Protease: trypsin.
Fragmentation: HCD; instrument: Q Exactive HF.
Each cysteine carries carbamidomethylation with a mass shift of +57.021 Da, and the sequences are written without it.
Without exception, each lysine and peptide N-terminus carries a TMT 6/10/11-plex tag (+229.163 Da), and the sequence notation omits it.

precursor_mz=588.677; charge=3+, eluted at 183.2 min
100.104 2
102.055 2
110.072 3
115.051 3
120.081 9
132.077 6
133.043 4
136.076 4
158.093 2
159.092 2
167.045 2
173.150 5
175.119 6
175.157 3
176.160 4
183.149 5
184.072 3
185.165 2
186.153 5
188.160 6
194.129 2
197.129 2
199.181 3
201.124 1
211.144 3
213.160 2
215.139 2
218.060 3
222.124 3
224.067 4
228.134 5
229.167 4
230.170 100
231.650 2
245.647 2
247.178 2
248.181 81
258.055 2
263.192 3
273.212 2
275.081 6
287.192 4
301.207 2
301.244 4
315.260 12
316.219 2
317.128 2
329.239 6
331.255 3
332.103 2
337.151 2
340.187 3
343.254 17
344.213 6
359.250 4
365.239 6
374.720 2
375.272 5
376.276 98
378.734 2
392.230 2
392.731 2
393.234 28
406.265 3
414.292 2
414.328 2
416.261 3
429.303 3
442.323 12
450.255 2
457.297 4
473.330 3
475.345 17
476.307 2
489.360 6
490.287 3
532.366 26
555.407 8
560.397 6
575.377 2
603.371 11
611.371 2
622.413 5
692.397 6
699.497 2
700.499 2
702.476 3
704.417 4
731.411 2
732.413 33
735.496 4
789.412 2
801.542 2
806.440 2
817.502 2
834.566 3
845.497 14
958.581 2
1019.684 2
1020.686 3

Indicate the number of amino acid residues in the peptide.
The peptide has 11 residues.

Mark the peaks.
mz,ion
376.276,y1 +K
475.345,y2 +V
532.366,y3 +G
692.397,y4 +C
806.440,y5 +N
393.234,b1 +Y
490.287,b2 +P
603.371,b3 +L
732.413,b4 +E
845.497,b5 +I
958.581,b6 +I
359.250,y1-NH3
789.412,y5-NH3
365.239,a1
575.377,a3
704.417,a4
817.502,a5
317.128,internal CGV
332.103,internal NCG
340.187,internal PLE
102.055,imm E
133.043,imm C(cam)
136.076,imm Y
230.170,cleaved tag

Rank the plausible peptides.
YPLEIINCGVK
Probability: 99%

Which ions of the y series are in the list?
y1, y2, y3, y4 and y5.

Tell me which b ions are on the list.
b1, b2, b3, b4, b5 and b6.

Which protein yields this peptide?
Fe/B12 periplasmic-binding domain-containing protein (EMIHUDRAFT_54552, R1EBU0), residues 11 to 21 (not unique: other genes encoding it, 1).